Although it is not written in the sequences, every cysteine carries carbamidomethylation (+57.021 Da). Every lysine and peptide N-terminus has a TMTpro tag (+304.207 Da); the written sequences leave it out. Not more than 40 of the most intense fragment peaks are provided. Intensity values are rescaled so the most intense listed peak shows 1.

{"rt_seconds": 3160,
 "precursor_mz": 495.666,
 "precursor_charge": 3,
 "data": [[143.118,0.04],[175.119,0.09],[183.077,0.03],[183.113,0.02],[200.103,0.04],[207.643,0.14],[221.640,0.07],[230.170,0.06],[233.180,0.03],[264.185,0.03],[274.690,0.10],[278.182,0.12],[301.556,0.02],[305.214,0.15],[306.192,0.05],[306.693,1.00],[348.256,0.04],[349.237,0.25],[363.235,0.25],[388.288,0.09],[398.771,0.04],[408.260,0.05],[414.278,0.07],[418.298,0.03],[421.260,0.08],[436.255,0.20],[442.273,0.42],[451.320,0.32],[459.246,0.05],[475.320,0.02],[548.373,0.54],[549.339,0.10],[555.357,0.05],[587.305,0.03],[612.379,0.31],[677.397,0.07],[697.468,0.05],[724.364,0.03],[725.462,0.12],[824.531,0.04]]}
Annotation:
m/z 451.32: y1
m/z 442.27: b1
m/z 221.64: b1++
m/z 555.36: b2
m/z 278.18: b2++
m/z 612.38: b3
m/z 306.69: b3++
m/z 725.46: b4
m/z 363.24: b4++
m/z 414.28: a1
m/z 697.47: a4
m/z 305.21: cleaved tag
Peptide call: HIGLIPVK (prob. 0.50); else HIGLIVPK (prob. 0.35); else something else (prob. 0.15)
The peaks leave doubt about the order of one residue pair.
Observed mass: 1483.976 Da

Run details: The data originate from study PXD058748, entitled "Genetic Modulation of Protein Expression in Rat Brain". The sample was obtained from Rattus norvegicus. Sample conditions: material: whole brain. The enzyme used for digestion was trypsin. Recorded with HCD fragmentation (instrument: Orbitrap Fusion).